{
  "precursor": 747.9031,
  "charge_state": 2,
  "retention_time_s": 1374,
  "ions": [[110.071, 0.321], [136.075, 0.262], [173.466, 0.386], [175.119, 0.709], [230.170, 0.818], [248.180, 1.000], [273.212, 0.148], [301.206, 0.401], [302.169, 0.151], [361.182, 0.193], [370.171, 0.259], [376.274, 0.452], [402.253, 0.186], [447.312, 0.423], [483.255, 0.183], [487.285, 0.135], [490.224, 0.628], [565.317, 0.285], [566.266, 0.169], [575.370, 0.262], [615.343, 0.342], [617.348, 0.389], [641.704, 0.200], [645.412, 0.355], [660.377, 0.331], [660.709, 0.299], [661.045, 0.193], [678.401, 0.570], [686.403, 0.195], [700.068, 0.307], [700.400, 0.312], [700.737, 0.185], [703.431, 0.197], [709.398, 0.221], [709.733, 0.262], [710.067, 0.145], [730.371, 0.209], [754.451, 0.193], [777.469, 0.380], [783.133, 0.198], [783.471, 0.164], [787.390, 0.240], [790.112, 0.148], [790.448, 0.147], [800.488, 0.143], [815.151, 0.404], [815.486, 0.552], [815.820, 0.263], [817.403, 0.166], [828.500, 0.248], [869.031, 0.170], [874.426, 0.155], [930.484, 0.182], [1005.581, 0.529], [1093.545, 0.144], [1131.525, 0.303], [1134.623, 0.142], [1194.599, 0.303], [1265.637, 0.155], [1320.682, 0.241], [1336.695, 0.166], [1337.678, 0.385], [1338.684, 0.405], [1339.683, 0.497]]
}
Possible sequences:
1. (+229.16)-ATYIVLDEADR [99%]
Modified residues: a TMT 6/10/11-plex tag on the N-terminus
Calculated monoisotopic mass: 1493.7929 Da
Explained intensity: 33%
Bonds covered: 8 of 10
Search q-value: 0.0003
Protein: RNA helicase (CTHT_0009560, G0S0C8)
Residues: 728-738
Taxon: Chaetomium thermophilum
Annotation: 230.170 whole tag | 175.119 y1 | 490.224 y4 | 678.401 b4 | 1005.581 b7 | 301.206 b1 | 777.469 b5 | 1194.599 y10 | 565.317 b3 | 136.075 imm. Y | 1320.682 b10 | 361.182 y3 | 402.253 b2 | 930.484 y8 | 817.403 y7 | 273.212 a1 | 1093.545 y9 | 1134.623 b8

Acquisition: Sample: Thermochaetoides thermophila. Sample details: strain: CGMCC 3.17990; material: mycelium; medium: CCM medium; time: 3 days growth; temperature: 30, 50 and 55 °C mixed in one TMT set; fraction: 7. Proteins were cut into peptides with trypsin. For these measurements the instrument was Q Exactive Plus and fragmentation was done by HCD.